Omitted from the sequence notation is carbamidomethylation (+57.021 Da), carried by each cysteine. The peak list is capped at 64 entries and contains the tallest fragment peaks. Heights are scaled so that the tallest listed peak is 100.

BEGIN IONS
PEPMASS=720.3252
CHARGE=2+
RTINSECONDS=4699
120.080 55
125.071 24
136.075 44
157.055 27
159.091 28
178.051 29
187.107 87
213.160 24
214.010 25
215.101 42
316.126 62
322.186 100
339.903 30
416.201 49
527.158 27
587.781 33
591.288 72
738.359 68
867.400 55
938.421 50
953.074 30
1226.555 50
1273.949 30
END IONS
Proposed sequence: DVTGEAEFPGDFR
ID confidence: near certain
Mods: none
Elemental formula: C63H90N16O23
Theoretical neutral mass: 1438.6365 Da
Mass error: -0.4 ppm
Matched intensity: 51%
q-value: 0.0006
Observed mass: 1438.636 Da
Residues whose order the peaks leave open: D1-V2, T3-E5, P9-D11, F12-R13
Peak annotations: 120.080 immonium F, 187.107 a2+, 215.101 b2+, 322.186 y2+, 591.288 y5+, 738.359 y6+, 867.400 y7+, 938.421 y8+

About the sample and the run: Sample details: organism: bacterioplankton community (unclassified bacteria); material: seawater, 0.2-3 µm filter fraction (free-living bacteria); setting: coastal North Sea, 1 m depth, spring phytoplankton bloom; time: sampling day 7; time of day: 9 pm (late); fraction: gel slice 20. Protease for the digest: trypsin. Run on Q Exactive, fragmented with HCD.